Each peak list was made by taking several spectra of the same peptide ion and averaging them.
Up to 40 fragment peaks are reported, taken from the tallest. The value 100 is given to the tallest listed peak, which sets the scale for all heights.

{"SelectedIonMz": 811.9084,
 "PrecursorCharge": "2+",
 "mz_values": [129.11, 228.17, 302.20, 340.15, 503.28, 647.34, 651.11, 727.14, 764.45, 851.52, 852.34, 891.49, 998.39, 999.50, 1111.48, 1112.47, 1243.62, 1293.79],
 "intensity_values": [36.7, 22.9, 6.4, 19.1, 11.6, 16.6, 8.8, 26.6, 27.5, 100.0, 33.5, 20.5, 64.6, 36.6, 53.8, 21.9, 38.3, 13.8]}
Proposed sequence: GLPIMLFSTDEASNK
Certainty: good
Cleavages seen: 5 of 14; Order not fixed by the main ion series: G1-L2, P3-M5, T9-K15
Explained peaks: y7 (764.45), y8 (851.52), y9 (998.39), y10 (1111.48), y13 2+ (727.14), y1-H2O (129.11), y8 13C (852.34), y9 13C (999.50), y10 13C (1112.47)

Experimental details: Biological source: Zea mays. Fragmentation by HCD. MS2 resolution: low (0.5 m/z tolerance).